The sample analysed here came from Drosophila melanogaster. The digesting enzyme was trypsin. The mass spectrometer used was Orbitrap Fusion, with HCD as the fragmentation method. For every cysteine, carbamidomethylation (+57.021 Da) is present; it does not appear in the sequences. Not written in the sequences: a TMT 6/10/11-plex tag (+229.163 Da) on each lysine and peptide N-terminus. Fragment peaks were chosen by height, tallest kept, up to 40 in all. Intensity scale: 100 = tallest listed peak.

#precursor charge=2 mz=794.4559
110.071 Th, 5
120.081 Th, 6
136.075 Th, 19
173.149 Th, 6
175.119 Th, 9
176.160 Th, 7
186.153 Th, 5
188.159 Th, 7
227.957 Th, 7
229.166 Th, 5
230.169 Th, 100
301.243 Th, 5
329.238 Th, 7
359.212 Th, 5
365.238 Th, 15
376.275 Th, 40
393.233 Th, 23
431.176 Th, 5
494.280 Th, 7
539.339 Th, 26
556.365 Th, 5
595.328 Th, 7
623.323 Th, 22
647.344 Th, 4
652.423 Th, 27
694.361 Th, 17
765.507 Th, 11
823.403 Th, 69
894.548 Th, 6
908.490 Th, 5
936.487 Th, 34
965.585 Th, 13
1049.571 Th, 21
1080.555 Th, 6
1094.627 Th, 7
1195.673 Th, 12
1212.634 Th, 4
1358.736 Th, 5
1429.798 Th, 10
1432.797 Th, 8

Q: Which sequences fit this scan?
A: YTEAEILYK, 99%

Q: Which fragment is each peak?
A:
376.275 → y1+
539.339 → y2+
652.423 → y3+
765.507 → y4+
894.548 → y5+
965.585 → y6+
1094.627 → y7+
1195.673 → y8+
393.233 → b1+
494.280 → b2+
623.323 → b3+
694.361 → b4+
823.403 → b5+
936.487 → b6+
1049.571 → b7+
1212.634 → b8+
365.238 → a1+
595.328 → a3+
908.490 → a6+
431.176 → internal TEAE
136.075 → imm Y
230.169 → tag ion

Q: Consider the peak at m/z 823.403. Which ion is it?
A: The signal at m/z 823.403 is annotated b5+: the first 5 residues (YTEAE), charge 1+.

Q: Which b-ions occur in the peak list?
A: b1, b2, b3, b4, b5, b6, b7 and b8.

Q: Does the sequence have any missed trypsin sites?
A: No missed sites.